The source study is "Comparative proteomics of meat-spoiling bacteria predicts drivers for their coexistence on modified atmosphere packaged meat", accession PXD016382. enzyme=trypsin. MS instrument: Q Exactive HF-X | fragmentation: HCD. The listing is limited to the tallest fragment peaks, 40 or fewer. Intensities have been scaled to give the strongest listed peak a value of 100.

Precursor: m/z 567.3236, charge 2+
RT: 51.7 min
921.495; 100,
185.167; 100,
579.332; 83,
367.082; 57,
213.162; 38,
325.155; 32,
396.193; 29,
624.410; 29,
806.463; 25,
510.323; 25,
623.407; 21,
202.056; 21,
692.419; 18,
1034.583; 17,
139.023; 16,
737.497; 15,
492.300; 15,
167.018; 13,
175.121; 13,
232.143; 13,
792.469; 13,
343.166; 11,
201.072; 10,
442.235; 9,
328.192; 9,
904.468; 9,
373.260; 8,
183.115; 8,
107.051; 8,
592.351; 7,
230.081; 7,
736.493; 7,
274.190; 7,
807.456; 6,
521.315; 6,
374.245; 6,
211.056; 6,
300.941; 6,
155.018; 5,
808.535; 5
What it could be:
1. VLDNISFIGR [high]
Precursor mass error: +7.6 ppm | Intensity explained: 56% | Cleavages seen: 8 of 9 | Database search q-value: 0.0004 | Precursor neutral mass: 1132.633 Da | Residues the ladder does not order: F7-I8
Fragment ions:
  175.121 y1
  185.167 a2
  213.162 b2
  230.081 int. DN
  232.143 y2
  328.192 b3
  343.166 int. LDN
  442.235 b4
  492.300 y4
  579.332 y5
  692.419 y6
  806.463 y7
  904.468 y8-NH3
  921.495 y8
  1034.583 y9